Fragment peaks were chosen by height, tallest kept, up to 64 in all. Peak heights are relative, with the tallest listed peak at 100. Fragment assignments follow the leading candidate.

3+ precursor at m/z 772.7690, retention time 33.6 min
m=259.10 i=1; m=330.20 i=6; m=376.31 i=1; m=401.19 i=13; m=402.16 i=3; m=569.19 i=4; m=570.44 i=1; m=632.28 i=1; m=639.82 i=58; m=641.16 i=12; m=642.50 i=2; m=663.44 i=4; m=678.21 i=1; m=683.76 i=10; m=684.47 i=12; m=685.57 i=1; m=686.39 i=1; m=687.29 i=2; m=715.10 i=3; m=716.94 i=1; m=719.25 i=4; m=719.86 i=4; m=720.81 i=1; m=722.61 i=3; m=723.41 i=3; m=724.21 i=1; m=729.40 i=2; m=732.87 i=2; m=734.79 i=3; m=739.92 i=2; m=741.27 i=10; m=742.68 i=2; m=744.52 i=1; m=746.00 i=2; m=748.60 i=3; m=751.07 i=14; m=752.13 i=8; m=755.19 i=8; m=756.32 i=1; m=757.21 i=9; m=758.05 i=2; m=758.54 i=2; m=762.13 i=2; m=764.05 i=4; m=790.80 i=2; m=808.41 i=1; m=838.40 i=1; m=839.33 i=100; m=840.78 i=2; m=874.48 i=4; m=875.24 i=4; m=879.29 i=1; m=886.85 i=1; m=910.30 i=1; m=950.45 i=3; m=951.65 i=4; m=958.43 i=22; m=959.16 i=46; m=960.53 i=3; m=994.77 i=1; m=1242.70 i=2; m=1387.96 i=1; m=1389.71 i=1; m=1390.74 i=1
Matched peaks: [(330.20, "b3"), (401.19, "b4"), (402.16, "b4 13C"), (569.19, "b6"), (639.82, "y16+++"), (683.76, "y9++"), (746.00, "y11-H2O++"), (755.19, "y11++"), (790.80, "y12++"), (839.33, "y13++"), (874.48, "y14++"), (950.45, "b11"), (958.43, "y16++")]
Match: [+42.0106]-SEAAPAAPAAAPPAEK[+229.1629]APAK[+229.1629], probability 0.99
Modified residues: acetylation on the N-terminus, a TMT 6/10/11-plex tag on K16 and a TMT 6/10/11-plex tag on K20 | Error: -1.7 ppm | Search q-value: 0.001 | Protein: Histone H1.2 (H1-2, P15864) | Organism: Mus musculus | Measured neutral mass: 2315.285 Da | Stretches of unproven order: S1-A3, P5-A6, P12-K20

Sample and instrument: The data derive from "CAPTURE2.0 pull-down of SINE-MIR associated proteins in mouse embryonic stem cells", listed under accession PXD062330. This sample is of Mus musculus origin. CAPTURE2.0 biotin pull-down eluates digested on S-Trap micro columns, TMTsixplex labelled and pooled; nanoLC on ACQUITY BEH C18 column coupled to Orbitrap Eclipse Tribrid, LC-MS/MS. Digest: trypsin. Peptides were fragmented with CID and the spectra were recorded on Orbitrap Eclipse. Fragment masses are of low resolution, good to about 0.5 m/z.